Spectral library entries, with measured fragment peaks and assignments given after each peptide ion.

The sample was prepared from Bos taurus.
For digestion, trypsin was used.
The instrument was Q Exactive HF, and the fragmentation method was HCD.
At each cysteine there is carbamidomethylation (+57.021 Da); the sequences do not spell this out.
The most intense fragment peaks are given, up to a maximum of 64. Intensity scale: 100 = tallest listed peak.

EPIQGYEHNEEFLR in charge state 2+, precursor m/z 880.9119
110.070 8 immonium H
147.111 9
169.095 8
171.149 15
175.119 23 y1
185.165 48
199.107 8 a2
199.143 11
209.091 13 b2-H2O
213.160 100
234.145 13
244.165 17
261.160 8
271.138 11
305.179 8
312.228 45
339.196 12
370.202 9
406.225 10
435.262 10
450.228 7 b4-H2O
507.250 13 b5-H2O
589.771 11
590.271 12
647.291 13 y10 2+
679.344 22
681.340 12
702.815 21 y11-NH3 2+
768.357 9
794.362 13
807.398 18 y6
808.385 9
816.885 8
863.407 18
863.888 12
864.377 9
871.912 30 parent-H2O 2+
872.409 41 parent-NH3 2+
895.402 9
896.408 12
908.474 12
944.450 27 y7
1009.444 8
1010.469 13
1011.460 16
1039.556 9
1073.498 23 y8
1081.474 8
1160.514 7
1161.523 13
1177.551 22
1178.551 52
1179.551 64
1236.564 13 y9
1237.540 10
1293.583 56 y10
1349.627 20
1350.613 31
1351.600 11
1404.615 14 y11-NH3
1421.629 20 y11
1449.677 13
1535.692 8
1548.724 8
Probability correct: 99%